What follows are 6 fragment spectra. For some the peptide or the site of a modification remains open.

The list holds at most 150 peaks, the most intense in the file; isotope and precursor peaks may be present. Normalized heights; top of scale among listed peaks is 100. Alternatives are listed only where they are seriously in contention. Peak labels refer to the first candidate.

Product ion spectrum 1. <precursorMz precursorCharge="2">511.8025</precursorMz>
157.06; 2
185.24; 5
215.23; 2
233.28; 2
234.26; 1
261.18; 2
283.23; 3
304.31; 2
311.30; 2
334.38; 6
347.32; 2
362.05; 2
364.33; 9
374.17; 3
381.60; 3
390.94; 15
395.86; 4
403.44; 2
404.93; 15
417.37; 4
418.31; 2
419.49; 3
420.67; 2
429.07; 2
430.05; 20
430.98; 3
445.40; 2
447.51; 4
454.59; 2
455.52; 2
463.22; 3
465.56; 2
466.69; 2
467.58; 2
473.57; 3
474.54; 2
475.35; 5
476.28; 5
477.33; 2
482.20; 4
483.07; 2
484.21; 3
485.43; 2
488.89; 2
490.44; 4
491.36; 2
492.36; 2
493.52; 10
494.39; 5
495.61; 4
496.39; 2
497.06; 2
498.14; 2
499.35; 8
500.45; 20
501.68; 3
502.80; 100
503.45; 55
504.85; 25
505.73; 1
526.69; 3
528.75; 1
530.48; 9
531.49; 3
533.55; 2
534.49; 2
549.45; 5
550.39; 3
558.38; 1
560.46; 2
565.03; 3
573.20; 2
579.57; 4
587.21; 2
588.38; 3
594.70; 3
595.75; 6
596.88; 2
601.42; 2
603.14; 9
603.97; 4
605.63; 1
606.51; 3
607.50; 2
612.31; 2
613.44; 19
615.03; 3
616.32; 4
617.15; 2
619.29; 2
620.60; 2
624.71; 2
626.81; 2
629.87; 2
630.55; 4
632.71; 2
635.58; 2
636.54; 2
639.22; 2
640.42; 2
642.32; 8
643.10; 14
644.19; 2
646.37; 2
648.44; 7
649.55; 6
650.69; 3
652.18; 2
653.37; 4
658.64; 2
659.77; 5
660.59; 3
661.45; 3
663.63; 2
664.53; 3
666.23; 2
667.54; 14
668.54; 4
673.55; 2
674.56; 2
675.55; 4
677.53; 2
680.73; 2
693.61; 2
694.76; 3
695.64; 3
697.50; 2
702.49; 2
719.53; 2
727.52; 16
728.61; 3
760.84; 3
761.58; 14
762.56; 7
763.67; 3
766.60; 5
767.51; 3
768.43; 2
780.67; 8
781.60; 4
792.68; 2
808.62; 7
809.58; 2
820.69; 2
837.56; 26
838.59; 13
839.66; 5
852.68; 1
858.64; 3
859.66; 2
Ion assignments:
ion	m/z
y6²⁺	390.94
y3	417.37
y3 13C	418.31
b4	493.52
p-H2O²⁺	502.80
y4	530.48
y4 13C	531.49
b5	606.51
b5 13C	607.50
y5	667.54
y5 13C	668.54
y6	780.67
y6 13C	781.60
ID: EILHLLER
Confidence in the match: 0.55

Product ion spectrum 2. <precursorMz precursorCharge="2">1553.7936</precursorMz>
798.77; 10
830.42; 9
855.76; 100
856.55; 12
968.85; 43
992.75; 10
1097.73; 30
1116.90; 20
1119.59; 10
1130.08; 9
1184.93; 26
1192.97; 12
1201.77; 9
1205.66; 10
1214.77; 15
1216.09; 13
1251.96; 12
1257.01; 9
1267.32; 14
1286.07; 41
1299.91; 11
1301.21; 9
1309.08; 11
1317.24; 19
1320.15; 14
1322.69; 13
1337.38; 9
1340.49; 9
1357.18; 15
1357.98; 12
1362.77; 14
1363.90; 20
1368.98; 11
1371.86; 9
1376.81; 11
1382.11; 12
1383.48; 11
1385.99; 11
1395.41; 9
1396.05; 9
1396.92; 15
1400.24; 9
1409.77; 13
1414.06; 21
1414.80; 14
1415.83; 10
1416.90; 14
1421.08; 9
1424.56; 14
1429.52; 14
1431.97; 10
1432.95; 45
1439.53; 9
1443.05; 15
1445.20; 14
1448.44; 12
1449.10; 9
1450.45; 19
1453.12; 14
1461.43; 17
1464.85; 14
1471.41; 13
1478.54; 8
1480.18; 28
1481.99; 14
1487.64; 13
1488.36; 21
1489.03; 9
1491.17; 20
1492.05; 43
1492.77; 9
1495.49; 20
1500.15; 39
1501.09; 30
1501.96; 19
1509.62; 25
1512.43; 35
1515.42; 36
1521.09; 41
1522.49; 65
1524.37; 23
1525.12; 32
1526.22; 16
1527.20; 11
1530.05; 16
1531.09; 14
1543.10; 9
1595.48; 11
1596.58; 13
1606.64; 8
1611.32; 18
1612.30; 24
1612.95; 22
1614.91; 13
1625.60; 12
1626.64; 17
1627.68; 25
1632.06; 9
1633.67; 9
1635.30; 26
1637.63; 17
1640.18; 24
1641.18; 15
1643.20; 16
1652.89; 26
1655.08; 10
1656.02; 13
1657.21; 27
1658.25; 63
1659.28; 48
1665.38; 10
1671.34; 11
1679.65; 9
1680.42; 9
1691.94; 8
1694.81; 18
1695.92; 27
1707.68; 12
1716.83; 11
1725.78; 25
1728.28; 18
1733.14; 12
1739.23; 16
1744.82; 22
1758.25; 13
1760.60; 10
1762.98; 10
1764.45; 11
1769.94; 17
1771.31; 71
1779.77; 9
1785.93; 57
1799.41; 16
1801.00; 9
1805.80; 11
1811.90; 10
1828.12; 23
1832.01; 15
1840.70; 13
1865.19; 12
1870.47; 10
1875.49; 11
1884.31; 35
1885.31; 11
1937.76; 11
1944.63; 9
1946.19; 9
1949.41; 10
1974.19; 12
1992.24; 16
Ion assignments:
ion	m/z
y7	798.77
y8	855.76
y9	968.85
y10	1097.73
y11	1184.93
y12	1286.07
y13	1414.06
b14-H2O	1431.97
y14	1543.10
y15	1658.25
y15 13C	1659.28
y16	1771.31
y17	1884.31
y17 13C	1885.31
b19-H2O	1992.24
ID: GGTEFLSVGPMFLLDEQTSEIGPTNVVLR
Confidence in the match: 0.50

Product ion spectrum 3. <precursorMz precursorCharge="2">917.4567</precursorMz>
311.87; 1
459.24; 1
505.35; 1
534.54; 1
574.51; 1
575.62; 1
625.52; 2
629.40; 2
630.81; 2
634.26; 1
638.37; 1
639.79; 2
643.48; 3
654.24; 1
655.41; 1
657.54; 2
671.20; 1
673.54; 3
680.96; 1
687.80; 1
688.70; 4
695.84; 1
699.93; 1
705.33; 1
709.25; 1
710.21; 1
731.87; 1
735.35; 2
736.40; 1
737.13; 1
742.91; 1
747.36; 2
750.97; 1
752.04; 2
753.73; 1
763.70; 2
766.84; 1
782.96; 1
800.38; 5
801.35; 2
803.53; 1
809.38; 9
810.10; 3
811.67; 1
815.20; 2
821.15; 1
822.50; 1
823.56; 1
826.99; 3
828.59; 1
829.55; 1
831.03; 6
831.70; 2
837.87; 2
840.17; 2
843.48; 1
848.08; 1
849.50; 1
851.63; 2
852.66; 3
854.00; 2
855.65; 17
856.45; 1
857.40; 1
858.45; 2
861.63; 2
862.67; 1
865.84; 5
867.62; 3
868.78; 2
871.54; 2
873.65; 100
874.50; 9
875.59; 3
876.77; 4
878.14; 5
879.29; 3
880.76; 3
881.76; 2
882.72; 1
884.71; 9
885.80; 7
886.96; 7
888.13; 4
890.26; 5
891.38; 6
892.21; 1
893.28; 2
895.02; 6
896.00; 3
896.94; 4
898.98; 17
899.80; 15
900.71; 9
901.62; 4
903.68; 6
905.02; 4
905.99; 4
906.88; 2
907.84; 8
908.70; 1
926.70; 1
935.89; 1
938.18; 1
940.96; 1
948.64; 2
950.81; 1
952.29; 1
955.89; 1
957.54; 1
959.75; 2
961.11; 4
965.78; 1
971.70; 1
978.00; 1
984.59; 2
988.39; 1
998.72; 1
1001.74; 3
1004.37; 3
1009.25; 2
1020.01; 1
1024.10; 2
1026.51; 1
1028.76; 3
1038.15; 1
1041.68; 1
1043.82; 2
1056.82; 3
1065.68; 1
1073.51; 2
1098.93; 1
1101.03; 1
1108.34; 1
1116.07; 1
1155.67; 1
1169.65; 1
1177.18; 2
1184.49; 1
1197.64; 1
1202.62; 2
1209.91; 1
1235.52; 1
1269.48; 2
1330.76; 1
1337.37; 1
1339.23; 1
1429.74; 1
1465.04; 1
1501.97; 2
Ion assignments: nothing assigned
ID: unassigned

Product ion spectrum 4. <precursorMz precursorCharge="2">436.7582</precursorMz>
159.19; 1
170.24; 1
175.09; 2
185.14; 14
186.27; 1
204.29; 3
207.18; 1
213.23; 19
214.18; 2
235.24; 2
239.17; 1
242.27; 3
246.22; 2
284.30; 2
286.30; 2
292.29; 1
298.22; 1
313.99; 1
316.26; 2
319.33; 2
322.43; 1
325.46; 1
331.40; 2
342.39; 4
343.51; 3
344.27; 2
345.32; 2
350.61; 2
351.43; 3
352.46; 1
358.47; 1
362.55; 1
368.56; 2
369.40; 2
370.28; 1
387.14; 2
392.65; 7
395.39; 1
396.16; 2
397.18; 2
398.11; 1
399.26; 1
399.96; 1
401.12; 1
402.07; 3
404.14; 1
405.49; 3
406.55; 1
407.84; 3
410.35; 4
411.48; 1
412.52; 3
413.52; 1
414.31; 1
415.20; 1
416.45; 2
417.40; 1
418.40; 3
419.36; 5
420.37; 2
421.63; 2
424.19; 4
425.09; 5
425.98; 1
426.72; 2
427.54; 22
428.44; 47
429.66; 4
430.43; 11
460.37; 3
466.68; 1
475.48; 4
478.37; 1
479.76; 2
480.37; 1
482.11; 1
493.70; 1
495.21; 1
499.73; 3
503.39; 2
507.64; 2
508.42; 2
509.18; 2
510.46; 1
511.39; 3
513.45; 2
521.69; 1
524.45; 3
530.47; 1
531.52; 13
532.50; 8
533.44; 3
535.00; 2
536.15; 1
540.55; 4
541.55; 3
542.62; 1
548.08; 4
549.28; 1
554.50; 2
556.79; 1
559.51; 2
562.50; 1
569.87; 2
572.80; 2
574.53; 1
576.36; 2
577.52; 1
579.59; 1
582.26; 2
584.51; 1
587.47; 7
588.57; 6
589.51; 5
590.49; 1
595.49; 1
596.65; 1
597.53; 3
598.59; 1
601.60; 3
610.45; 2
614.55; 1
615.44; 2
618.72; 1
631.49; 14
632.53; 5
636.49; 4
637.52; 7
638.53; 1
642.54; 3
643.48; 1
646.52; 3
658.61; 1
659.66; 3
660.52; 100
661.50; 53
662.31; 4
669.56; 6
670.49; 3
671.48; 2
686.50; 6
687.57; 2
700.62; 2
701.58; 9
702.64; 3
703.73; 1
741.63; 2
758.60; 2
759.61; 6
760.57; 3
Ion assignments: nothing assigned
ID: unknown

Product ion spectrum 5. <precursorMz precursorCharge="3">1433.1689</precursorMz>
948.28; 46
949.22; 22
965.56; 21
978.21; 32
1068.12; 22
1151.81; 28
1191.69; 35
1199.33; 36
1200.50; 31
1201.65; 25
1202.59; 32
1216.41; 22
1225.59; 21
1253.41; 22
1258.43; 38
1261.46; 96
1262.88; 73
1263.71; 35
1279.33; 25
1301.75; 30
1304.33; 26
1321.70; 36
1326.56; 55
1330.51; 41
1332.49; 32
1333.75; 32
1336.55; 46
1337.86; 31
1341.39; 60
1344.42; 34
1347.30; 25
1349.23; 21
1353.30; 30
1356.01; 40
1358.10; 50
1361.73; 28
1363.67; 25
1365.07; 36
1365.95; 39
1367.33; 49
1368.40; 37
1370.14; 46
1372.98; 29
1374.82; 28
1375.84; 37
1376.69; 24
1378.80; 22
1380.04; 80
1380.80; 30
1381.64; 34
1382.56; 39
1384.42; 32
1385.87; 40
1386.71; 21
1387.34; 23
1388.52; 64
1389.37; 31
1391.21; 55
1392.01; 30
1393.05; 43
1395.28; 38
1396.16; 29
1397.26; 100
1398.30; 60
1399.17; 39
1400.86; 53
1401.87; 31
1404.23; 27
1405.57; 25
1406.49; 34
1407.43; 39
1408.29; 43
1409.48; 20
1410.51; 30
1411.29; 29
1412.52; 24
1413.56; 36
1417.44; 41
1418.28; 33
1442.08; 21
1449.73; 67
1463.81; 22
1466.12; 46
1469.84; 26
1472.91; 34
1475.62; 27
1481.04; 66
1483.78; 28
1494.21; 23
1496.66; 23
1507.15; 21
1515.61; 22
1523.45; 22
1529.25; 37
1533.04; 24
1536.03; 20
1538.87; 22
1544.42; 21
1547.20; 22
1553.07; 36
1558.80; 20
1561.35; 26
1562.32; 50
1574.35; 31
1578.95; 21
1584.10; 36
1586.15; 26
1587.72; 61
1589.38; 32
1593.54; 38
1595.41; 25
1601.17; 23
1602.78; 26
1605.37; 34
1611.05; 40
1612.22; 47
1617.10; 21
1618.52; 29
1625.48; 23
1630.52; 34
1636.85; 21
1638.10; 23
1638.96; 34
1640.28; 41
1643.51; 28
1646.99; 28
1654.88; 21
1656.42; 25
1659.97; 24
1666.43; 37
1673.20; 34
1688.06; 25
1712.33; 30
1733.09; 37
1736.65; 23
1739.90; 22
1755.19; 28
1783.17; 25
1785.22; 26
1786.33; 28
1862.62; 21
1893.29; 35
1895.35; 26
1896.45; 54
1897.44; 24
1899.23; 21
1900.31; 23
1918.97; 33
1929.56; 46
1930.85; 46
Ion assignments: nothing assigned
ID: no peptide assigned

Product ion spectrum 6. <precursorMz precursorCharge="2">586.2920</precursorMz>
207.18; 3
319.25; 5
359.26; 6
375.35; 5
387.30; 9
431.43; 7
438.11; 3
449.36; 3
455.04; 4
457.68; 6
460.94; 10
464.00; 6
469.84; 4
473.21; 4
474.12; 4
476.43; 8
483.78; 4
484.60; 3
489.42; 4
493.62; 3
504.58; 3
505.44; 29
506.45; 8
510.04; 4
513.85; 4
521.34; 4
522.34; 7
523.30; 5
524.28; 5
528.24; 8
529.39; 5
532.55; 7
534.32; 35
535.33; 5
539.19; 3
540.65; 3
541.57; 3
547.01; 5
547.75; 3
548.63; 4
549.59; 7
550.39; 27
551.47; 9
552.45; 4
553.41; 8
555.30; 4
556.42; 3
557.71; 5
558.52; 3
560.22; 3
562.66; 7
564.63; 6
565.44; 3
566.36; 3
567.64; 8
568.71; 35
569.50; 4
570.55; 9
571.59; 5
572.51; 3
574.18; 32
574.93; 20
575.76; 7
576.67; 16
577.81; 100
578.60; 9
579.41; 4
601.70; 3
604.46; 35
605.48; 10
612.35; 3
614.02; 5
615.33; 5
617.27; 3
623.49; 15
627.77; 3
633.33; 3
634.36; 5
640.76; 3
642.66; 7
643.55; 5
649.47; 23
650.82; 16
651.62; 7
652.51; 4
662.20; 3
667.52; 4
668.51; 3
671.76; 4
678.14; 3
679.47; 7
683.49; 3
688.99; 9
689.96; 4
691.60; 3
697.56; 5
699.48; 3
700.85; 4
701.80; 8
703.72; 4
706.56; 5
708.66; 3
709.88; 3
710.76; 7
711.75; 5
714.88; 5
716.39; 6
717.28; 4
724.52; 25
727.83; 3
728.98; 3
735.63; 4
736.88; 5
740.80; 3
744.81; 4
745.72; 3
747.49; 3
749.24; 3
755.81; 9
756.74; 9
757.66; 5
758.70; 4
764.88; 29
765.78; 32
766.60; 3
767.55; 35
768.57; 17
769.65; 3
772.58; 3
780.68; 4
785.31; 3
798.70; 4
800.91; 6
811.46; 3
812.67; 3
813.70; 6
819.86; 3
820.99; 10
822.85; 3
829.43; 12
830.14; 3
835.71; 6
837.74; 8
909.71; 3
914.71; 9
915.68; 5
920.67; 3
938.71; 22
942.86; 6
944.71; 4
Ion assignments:
ion	m/z
y3	319.25
b4-H2O	387.30
y4	505.44
y4 13C	506.45
b5-H2O	550.39
b5-H2O 13C	551.47
y5	604.46
y5 13C	605.48
b6-H2O	649.47
b6	667.52
y6	767.55
y6 13C	768.57
y7	914.71
y7 13C	915.68
ID: EGAFYVWTAK
Confidence in the match: 0.55

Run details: The origin of the sample is Selaginella moellendorffii. Digestion of the proteins employed trypsin. MS instrument: Orbitrap Fusion Lumos. MS2 resolution: low (0.5 m/z tolerance).